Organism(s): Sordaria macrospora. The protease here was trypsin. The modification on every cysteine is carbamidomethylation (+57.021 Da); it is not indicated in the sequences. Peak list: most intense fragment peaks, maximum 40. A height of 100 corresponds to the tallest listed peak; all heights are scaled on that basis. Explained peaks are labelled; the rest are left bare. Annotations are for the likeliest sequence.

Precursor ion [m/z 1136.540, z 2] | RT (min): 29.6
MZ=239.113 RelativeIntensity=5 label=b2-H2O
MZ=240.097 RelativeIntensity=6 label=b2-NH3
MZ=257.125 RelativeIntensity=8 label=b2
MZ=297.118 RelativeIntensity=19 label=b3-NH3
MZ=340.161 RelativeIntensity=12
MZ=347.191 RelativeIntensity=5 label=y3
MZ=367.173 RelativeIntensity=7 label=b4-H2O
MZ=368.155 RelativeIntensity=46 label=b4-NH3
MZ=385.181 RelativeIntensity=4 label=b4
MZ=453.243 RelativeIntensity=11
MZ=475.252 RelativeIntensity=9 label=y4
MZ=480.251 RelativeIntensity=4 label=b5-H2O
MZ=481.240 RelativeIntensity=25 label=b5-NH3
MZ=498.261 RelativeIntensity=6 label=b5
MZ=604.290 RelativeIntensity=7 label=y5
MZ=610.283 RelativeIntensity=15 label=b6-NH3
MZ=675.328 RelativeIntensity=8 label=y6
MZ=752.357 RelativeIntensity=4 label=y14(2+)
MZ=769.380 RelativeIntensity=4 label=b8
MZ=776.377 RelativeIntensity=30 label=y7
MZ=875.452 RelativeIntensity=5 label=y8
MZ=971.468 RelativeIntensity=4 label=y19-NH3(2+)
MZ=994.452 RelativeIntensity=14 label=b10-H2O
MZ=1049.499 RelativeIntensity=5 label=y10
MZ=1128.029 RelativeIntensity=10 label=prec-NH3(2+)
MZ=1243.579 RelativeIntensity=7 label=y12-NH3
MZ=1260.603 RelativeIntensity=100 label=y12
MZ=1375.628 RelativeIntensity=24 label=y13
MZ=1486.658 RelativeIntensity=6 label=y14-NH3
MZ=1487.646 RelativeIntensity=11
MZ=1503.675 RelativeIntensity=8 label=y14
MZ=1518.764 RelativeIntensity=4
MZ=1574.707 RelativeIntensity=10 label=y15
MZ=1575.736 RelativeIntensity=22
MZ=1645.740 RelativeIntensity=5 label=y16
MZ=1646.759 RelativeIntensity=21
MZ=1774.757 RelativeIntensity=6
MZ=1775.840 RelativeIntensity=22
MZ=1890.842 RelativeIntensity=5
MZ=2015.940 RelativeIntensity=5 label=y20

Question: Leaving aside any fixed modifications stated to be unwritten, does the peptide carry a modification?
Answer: No, none to report.

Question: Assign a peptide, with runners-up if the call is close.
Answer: {"QQGAIEAAQDPNSSVTAEQAEK": "confident"}

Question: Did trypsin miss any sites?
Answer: Missed cleavages: none.

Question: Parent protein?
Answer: Tricalbin (SMACR_02980, A0A8S8ZX74), residues 12 to 33.